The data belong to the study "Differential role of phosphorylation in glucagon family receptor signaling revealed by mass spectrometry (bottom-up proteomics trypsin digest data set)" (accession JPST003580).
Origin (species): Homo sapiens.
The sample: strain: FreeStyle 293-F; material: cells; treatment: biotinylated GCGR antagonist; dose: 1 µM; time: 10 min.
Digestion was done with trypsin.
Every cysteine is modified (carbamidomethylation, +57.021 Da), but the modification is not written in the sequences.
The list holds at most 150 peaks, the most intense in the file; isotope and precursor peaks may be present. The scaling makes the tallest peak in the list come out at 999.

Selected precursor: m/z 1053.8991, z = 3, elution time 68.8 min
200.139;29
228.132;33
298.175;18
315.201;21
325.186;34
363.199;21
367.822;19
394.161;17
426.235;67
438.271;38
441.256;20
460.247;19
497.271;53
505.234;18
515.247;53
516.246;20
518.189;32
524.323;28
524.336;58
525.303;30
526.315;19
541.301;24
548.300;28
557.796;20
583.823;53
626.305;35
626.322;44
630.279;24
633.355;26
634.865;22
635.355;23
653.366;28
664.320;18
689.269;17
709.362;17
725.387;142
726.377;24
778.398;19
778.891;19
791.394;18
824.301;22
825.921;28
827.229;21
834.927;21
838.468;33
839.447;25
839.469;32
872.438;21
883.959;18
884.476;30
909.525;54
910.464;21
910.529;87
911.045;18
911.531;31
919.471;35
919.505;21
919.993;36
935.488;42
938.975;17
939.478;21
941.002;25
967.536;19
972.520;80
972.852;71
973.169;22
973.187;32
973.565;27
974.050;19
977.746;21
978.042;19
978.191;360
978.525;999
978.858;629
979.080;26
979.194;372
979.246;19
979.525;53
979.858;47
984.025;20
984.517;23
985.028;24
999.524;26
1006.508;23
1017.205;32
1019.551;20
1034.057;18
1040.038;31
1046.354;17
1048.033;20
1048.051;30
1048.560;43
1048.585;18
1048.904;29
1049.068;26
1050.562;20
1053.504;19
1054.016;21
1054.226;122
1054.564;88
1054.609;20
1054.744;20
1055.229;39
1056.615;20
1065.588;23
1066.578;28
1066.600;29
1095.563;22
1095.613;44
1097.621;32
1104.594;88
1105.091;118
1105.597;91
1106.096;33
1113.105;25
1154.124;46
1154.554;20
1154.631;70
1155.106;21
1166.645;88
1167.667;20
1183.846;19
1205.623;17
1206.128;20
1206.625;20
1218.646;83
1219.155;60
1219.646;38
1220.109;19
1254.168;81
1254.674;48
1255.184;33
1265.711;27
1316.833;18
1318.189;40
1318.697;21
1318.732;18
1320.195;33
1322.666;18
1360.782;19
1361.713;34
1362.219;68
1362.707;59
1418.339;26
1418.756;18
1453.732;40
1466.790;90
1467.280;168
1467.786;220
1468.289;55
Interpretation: NIPLSQAEVIQEGSDVTLVAWGTQVHVIR
Probability: 99%
Close rivals: none
Molecular formula: C140H227N39O44; Explained intensity: 63%; Cleavages seen: 16 of 28; Protein: 2-oxoisovalerate dehydrogenase subunit beta, mitochondrial (BCKDHB, P21953); Position in protein: 257-285; Protein's organism: Homo sapiens; Observed mass: 3158.675 Da; Cleavage: one end was not made by the enzyme; Residues the ladder does not order: N1-I2, G13-L18, G22-V25, H26-R29
Peak annotations: 524.336 -> y_4, 909.525 -> y_8, 1095.613 -> y_9, 548.300 -> y_9(2+), 1166.645 -> y_10, 583.823 -> y_10(2+), 1265.711 -> y_11, 633.355 -> y_11(2+), 919.505 -> y_17(2+), 984.025 -> y_18(2+), 1048.051 -> y_19(2+), 1104.594 -> y_20(2+), 1154.124 -> y_21(2+), 1218.646 -> y_22(2+), 1254.168 -> y_23(2+), 1318.189 -> y_24(2+), 1361.713 -> y_25(2+), 1466.790 -> y_27(2+), 978.191 -> y_27(3+), 228.132 -> b_2, 325.186 -> b_3, 438.271 -> b_4, 525.303 -> b_5, 653.366 -> b_6, 1065.588 -> b_10, 1360.782 -> y_12-H2O, 838.468 -> y_15-H2O(2+), 635.355 -> b_6-H2O, 935.488 -> b_9-NH3, 1048.560 -> b_10-NH3, 200.139 -> a_2, 298.175 -> int(PLS), 426.235 -> int(PLSQ), 497.271 -> int(PLSQA), 978.525 -> y_27(3+) M+1, 978.858 -> y_27(3+) M+2, 979.194 -> y_27(3+) M+3, 1066.600 -> b_10 M+1, 1105.091 -> y_20(2+) M+1, 1105.597 -> y_20(2+) M+2, 1106.096 -> y_20(2+) M+3, 1154.631 -> y_21(2+) M+1, 1219.155 -> y_22(2+) M+1, 1219.646 -> y_22(2+) M+2, 1254.674 -> y_23(2+) M+1, 1255.184 -> y_23(2+) M+2, 1318.697 -> y_24(2+) M+1, 1362.219 -> y_25(2+) M+1, 1467.280 -> y_27(2+) M+1, 1467.786 -> y_27(2+) M+2, 1468.289 -> y_27(2+) M+3